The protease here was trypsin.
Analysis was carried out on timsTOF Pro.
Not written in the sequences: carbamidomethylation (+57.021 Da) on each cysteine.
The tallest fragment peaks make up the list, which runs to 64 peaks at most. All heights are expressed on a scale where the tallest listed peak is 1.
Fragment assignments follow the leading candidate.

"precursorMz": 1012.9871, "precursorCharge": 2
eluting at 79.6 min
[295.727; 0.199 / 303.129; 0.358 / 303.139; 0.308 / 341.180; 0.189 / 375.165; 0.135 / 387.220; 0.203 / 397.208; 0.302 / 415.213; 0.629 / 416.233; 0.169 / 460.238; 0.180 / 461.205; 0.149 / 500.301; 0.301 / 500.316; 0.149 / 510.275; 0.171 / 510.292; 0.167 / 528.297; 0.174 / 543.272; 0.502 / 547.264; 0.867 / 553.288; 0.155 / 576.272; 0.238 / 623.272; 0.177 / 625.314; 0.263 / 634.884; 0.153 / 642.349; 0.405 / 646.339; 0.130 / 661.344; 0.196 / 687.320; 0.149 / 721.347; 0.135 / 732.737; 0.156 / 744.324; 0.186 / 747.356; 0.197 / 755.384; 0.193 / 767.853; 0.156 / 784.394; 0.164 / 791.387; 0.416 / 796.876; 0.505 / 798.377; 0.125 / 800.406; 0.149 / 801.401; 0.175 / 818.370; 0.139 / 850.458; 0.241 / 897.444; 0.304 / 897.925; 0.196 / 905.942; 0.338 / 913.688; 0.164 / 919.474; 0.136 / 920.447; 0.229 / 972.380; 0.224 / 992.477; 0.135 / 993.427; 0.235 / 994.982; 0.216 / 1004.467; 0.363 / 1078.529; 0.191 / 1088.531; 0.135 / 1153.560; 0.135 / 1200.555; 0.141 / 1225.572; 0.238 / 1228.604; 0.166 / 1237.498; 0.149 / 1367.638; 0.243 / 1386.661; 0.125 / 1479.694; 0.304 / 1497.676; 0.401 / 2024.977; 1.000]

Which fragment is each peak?
a4 at 387.220 | b4-H2O at 397.208 | b4 at 415.213 | y4 at 460.238 | int EMLS at 461.205 | a5 at 500.301 | b5-H2O at 510.292 | b5 at 528.297 | y5 at 547.264 | b6-NH3 at 625.314 | b6 at 642.349 | y7 at 791.387 | y15-H2O^2 at 796.876 | b8 at 800.406 | y17-NH3^2 at 897.444 | y17^2 at 905.942 | y8 at 920.447 | parent-NH3^2 at 1004.467 | y10 at 1078.529 | b11-NH3 at 1088.531 | y11 at 1225.572 | y14-H2O at 1479.694 | y14 at 1497.676 | parent at 2024.977

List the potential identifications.
VDSLLNGTFSAEMLSSEPK (almost certain, 99%)

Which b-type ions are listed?
b4, b5, b6 and b8.

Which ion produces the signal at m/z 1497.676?
The identity of the m/z 1497.676 peak is y14: the last 14 residues (NGTFSAEMLSSEPK), charge 1+.

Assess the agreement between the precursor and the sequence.
Since the calculated m/z is 1012.9959, the error works out to -8.7 ppm.

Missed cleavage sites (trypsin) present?
Zero missed sites.